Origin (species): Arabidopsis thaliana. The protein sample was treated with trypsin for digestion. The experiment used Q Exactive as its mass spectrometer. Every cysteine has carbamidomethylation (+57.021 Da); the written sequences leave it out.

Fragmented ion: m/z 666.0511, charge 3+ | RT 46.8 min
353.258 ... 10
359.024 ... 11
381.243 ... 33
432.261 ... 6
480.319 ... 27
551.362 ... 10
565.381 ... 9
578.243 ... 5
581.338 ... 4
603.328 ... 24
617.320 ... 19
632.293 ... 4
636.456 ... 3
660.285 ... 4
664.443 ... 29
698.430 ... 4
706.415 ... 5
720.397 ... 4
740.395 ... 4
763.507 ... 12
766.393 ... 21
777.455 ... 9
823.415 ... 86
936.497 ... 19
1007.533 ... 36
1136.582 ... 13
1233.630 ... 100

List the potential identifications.
LAVPGILVPEALGYGNWVK
Posterior probability: 99%
Competing matches: nothing close

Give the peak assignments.
* 432.261 = y3+
* 603.328 = y5+
* 766.393 = y6+
* 823.415 = y7+
* 936.497 = y8+
* 1007.533 = y9+
* 1136.582 = y10+
* 1233.630 = y11+
* 617.320 = y11++
* 551.362 = b6+
* 664.443 = b7+
* 763.507 = b8+
* 480.319 = int(PGILV)

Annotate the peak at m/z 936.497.
m/z 936.497 is labelled y8+, which refers to the last 8 residues (LGYGNWVK), charge 1+.

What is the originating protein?
Chlorophyll a-b binding protein 6, chloroplastic (LHCA1, Q01667), residues 96 to 114.

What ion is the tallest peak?
Peak m/z 1233.630 -> y11+: the last 11 residues (PEALGYGNWVK), charge 1+.